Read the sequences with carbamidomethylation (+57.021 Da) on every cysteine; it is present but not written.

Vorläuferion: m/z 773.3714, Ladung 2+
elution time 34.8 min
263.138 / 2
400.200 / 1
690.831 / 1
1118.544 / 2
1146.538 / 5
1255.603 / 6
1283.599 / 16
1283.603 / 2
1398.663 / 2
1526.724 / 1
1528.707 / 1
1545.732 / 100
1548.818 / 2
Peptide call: LRCTALEACAHPF (prob. 90%)
PTMs: only the fixed ones | Calculated monoisotopic mass: 1544.7228 Da | Precursor error: +3.5 ppm | Matched intensity: 94% | Bonds covered: 3 of 12 | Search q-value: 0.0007 | Order taken from the database: L1-A10
Ion assignments: 1545.73 = prec | 1283.60 = b11 | 1255.60 = a11 | 1146.54 = b10 | 263.14 = y2 | 1118.54 = a10 | 400.20 = y3 | 690.83 = b12 2+

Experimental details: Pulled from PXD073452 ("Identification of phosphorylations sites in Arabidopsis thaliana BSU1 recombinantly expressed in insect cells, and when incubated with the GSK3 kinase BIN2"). The biological material was derived from Arabidopsis thaliana. Peptides were produced with chymotrypsin as the protease.